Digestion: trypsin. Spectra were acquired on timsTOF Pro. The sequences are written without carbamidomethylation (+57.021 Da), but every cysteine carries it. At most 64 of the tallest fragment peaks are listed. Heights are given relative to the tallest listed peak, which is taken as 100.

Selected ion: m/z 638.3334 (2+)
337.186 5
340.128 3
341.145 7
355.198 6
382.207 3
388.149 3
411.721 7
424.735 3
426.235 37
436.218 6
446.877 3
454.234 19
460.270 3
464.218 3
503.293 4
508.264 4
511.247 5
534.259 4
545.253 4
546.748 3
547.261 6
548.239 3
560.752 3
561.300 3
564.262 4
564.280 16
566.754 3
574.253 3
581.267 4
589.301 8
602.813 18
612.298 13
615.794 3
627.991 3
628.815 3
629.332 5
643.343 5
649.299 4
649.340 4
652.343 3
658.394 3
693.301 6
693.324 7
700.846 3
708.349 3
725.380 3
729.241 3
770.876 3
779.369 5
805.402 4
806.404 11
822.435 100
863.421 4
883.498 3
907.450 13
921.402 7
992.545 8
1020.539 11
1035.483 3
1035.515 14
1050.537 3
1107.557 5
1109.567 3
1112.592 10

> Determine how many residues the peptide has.
12 residues in total.

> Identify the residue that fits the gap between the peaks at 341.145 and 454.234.
The spacing comes out at 113.089. That corresponds to leucine or isoleucine (L/I), residue mass 113.084.

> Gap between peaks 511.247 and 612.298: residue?
The peaks are 101.051 apart, matching threonine (T) with residue mass 101.048.

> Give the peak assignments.
y4 at 511.247; y5 at 612.298; y6 at 725.380; y7 at 822.435; y7 2+ at 411.721; y9 at 992.545; y10 at 1107.557; y11 2+ at 602.813; b4 at 341.145; b5 at 454.234; y6-NH3 at 708.349; y7-NH3 at 805.402; b5-H2O at 436.218; a5 at 426.235; prec-H2O 2+ at 629.332; internal PLTNY at 589.301

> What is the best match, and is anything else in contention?
- APDGIPLTNYSK (99%)
Likely also present: EQLTLEPYER, charge 2, m/z 639.33; its peaks: y4 at 564.280; y5 at 693.324; y6 at 806.404; y7 at 907.450; y8 at 1020.539